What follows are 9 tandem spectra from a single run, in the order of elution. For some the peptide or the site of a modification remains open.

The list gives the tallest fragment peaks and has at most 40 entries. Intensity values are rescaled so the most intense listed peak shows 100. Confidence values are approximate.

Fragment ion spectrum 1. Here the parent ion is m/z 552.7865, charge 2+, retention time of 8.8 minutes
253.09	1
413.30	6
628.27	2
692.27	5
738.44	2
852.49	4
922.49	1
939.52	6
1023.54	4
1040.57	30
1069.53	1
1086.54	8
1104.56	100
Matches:
  RKKPPMNSM(+15.99) | 0.90
Cleavages seen: 4 of 8
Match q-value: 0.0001
Protein: RNA-binding protein EWS (EWSR1, Q01844)
What each peak is:
253.09  y2
413.30  b3
628.27  y6-CH4SO
692.27  y6
738.44  b6
852.49  b7
922.49  b8-NH3
939.52  b8
1104.56  precursor

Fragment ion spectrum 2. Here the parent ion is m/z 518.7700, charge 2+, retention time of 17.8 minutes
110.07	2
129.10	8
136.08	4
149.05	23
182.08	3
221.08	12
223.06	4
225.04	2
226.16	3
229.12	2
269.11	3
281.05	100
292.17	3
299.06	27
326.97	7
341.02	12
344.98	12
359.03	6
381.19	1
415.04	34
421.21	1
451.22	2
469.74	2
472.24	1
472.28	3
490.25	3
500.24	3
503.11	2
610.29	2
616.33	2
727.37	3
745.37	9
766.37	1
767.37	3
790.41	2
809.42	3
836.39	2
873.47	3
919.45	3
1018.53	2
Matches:
  YKEGSPKEV | 0.90
Cleavages seen: 6 of 8
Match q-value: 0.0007
Protein: Nuclear receptor coactivator 4 (NCOA4, Q13772)
What each peak is:
136.08  Imm-Y
229.12  y2-H2O
292.17  b2
421.21  b3
451.22  b8-H2O 2+
472.28  y4
616.33  y6
727.37  y7-H2O
745.37  y7
790.41  b7
873.47  y8
919.45  b8

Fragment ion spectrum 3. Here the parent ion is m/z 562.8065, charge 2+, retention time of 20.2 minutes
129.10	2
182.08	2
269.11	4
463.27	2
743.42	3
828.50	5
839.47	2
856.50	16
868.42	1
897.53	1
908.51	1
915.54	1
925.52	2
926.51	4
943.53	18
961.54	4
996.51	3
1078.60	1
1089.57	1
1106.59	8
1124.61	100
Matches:
  KKRNSELSY | 0.99
Cleavages seen: 5 of 8
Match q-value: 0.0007
Protein: Small G protein signaling modulator 3 (SGSM3, Q96HU1)
What each peak is:
182.08  y1
269.11  y2
463.27  b8-H2O 2+
743.42  b6
828.50  a7
839.47  b7-NH3
856.50  b7
868.42  y7
915.54  a8
925.52  b8-H2O
926.51  b8-NH3
943.53  b8
996.51  y8
1124.61  precursor

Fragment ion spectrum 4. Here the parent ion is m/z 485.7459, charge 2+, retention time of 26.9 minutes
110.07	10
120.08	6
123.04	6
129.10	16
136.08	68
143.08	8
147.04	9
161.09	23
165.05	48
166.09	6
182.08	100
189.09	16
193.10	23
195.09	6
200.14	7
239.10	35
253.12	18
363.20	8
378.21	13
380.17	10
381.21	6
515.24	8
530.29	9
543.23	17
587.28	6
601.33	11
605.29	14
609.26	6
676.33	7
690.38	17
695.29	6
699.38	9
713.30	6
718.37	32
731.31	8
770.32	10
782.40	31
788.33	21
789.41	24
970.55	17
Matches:
  TSSSKNIAY | 0.99
Cleavages seen: 4 of 8
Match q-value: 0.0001
Protein: Zinc finger protein AEBP2 (AEBP2, Q6ZN18)
What each peak is:
136.08  Imm-Y
161.09  a2
182.08  y1
189.09  b2
253.12  y2
587.28  b6-H2O
605.29  b6
690.38  a7
718.37  b7
782.40  y7
789.41  b8

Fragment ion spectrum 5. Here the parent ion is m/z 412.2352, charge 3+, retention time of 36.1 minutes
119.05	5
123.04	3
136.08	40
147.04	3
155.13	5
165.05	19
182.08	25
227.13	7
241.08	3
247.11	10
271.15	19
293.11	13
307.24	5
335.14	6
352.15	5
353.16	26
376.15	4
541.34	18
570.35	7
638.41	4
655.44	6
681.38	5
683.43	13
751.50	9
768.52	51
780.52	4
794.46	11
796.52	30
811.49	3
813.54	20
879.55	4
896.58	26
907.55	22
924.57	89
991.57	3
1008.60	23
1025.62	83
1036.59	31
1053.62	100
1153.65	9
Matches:
  RKRELIQEY | 0.99
Cleavages seen: 5 of 8
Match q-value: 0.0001
Protein: Epiplakin (EPPK1, P58107)
What each peak is:
136.08  Imm-Y
182.08  y1
293.11  y2-H2O
570.35  b4
655.44  a5
683.43  b5
768.52  a6
796.52  b6
896.58  a7
907.55  b7-NH3
924.57  b7
1025.62  a8
1036.59  b8-NH3
1053.62  b8

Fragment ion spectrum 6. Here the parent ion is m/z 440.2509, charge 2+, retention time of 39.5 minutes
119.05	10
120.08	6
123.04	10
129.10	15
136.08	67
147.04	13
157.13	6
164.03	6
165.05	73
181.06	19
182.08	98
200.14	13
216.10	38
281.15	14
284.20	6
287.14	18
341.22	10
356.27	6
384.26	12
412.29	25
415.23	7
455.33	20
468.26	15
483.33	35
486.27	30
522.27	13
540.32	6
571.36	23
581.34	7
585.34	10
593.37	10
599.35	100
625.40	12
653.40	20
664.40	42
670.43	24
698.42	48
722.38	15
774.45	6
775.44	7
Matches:
  SQAKALVY | 0.99
Cleavages seen: 6 of 7
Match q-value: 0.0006
Protein: Protein sel-1 homolog 1 (SEL1L, Q9UBV2)
What each peak is:
136.08  Imm-Y
182.08  y1
200.14  internal AK
216.10  b2
281.15  y2
284.20  internal ALV
287.14  b3
384.26  internal AKAL
412.29  internal KALV
415.23  b4
468.26  b5-H2O
486.27  b5
571.36  a6
581.34  b6-H2O
593.37  y5
599.35  b6
664.40  y6
670.43  a7
698.42  b7
775.44  y7-NH3

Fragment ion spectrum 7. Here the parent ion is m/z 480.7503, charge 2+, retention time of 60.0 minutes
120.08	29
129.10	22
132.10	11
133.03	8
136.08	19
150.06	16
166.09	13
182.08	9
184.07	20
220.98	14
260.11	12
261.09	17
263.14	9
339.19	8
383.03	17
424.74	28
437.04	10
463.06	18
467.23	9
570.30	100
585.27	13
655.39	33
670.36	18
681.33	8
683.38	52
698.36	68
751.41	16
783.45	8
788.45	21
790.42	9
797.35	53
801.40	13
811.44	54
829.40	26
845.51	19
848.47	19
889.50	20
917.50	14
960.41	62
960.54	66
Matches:
  QRGLNELM | 0.75
  KQAGANQLM | 0.05
What each peak is (best match):
150.06  y1
263.14  y2
670.36  a6
681.33  b6-NH3
698.36  b6
783.45  a7
811.44  b7

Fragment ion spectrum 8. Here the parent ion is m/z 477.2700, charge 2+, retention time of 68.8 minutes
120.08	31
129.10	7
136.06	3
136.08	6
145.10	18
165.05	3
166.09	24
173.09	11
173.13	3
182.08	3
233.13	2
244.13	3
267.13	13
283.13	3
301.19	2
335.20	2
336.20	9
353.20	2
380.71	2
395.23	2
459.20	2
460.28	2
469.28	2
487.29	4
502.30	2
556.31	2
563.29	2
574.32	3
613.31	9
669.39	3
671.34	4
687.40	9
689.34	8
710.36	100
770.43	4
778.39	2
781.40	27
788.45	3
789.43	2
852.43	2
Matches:
  TKASVSITF | 0.99
Cleavages seen: 5 of 8
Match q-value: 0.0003
Protein: Structural maintenance of chromosomes protein 2 (SMC2, O95347)
What each peak is:
120.08  Imm-F
166.09  y1
267.13  y2
301.19  b3
335.20  b7-H2O 2+
469.28  b5-H2O
487.29  b5
556.31  b6-H2O
574.32  b6
669.39  b7-H2O
687.40  b7
788.45  b8
Probable second peptide in the scan: TAAPGRFSF, 2+, precursor 477.25. Ions: b2 173.09, b3 244.13, y5 613.31, y6 710.36, y7 781.40

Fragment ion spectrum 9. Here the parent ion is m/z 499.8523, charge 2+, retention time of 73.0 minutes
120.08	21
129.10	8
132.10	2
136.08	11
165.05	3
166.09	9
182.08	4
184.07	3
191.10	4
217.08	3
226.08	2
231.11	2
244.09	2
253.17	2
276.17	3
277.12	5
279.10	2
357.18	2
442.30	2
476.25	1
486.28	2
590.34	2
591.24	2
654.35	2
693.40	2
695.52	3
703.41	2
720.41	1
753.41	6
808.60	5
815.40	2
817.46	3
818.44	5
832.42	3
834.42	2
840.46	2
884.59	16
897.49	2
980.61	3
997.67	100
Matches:
  KKVLLLITA | 0.90
Cleavages seen: 2 of 8
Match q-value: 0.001
Protein: Follicular dendritic cell secreted peptide (FDCSP, Q8NFU4)
What each peak is:
191.10  y2
695.52  b6
808.60  b7

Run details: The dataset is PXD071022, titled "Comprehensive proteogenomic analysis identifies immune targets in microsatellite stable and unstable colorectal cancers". Source species: Homo sapiens. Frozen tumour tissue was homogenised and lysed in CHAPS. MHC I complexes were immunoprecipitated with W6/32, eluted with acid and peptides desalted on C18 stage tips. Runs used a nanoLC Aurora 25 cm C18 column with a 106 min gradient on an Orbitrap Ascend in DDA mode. Experimental condition: material: primary tumor tissue (colon); clinical group: colorectal adenocarcinoma; extract: HLA class I peptides (W6/32 immunoprecipitation). Undigested sample; no protease applied. Acquired on Orbitrap Ascend.